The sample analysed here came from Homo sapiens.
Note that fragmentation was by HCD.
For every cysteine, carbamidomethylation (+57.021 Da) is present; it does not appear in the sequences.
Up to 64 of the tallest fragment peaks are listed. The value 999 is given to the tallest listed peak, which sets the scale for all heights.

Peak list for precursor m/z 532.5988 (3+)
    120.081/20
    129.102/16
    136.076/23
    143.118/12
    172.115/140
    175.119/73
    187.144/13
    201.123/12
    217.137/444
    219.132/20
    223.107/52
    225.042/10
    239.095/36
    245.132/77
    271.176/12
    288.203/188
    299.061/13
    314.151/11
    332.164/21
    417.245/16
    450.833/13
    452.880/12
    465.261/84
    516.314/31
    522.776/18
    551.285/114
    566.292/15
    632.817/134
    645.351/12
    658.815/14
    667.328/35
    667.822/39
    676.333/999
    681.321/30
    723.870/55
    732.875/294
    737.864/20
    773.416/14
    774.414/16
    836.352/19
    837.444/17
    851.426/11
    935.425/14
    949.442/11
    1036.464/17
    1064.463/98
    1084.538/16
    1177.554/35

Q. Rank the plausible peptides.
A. MLSYGDRQEVEIR
Match confidence: 0.99
Close rivals: -

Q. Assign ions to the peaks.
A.
- y11^2, 676.333
- a2, 217.137
- y12^2, 732.875
- y2, 288.203
- y10^2, 632.817
- y9^2, 551.285
- y7^2, 465.261
- b2, 245.132
- y1, 175.119
- y12-H2O^2, 723.870
- y11-NH3^2, 667.822
- y11-H2O^2, 667.328
- y4, 516.314
- Y immonium, 136.076
- b3, 332.164
- y8^2, 522.776
- y9-NH3, 1084.538
- y3, 417.245
- y6, 773.416
- y5, 645.351
- internal LS, 201.123
- y2-NH3, 271.176
- b3-H2O, 314.151

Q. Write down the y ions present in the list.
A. y1, y2, y3, y4, y5, y6, y7, y8, y9, y10, y11 and y12.